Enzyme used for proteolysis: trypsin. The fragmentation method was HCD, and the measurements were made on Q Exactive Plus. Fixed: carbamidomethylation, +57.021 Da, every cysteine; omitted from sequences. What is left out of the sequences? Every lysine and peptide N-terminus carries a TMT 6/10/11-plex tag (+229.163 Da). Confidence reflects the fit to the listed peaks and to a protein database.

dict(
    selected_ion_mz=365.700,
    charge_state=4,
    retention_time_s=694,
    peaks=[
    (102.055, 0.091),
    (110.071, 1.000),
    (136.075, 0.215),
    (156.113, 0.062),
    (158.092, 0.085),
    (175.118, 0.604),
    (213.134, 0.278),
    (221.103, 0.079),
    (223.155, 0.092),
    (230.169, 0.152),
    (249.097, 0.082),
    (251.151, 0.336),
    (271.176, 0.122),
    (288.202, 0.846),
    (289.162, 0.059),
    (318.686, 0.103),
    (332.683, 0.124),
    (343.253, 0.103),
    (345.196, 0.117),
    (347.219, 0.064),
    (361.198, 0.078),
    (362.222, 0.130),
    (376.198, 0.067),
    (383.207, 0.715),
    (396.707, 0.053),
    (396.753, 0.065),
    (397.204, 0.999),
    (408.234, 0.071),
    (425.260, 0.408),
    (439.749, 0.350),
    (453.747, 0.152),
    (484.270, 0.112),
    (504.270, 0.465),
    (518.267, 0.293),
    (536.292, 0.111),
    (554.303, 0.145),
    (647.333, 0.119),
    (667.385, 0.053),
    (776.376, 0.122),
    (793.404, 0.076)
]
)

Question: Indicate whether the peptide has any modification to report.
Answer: Nope.

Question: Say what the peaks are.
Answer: y1 at 175.118, y2 at 288.202, y3 at 425.260, y3(2+) at 213.134, y4 at 554.303, y5 at 667.385, b1 at 345.196, b2(2+) at 251.151, b3(2+) at 332.683, b4 at 793.404, b4(2+) at 397.204, b5(2+) at 453.747, b6(2+) at 518.267, y1-17 at 158.092, y2-17 at 271.176, y3-17 at 408.234, y4-18 at 536.292, b2-17 at 484.270, b3-17 at 647.333, b4-17 at 776.376, parent-18(4+) at 361.198, imm. E at 102.055, imm. H at 110.071, imm. Y at 136.075, intact tag at 230.169

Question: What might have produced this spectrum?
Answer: DRYELEHIR - very strong, 99%

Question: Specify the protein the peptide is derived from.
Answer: Uncharacterized protein (CTHT_0003030, G0RZI0, Chaetomium thermophilum), residues 342 to 350.